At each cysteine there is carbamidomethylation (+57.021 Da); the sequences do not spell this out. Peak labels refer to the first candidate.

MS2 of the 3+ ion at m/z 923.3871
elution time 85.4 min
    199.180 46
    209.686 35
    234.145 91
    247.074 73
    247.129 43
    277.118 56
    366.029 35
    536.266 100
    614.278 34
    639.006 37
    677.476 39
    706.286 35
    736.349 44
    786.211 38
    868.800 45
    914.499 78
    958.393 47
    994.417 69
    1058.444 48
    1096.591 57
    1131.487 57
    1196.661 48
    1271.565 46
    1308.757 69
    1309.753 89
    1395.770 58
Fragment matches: y2+ +DI (247.129) | b9+ (994.417) | b10+ +H (1131.487) | b17++ (958.393)
Peptide candidates: {"TANNNNDHLHPEENAEDAQFEMDI": 0.60, "none of these": 0.40}

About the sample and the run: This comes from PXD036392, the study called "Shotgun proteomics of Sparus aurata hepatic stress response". The sample was taken from Sparus aurata. Liver proteins extracted in urea/thiourea/CHAPS, cleaned up, SP3 digestion with Trypsin/LysC; 500 ng peptides on nanoLC (50 cm C18 EASY-Spray) coupled to Q Exactive, positive-mode DDA top-10 HCD, label-free. Sample details: material: liver; trial: overcrowding; time: 54 days. Proteolysis was carried out with trypsin. Data acquired on Q Exactive.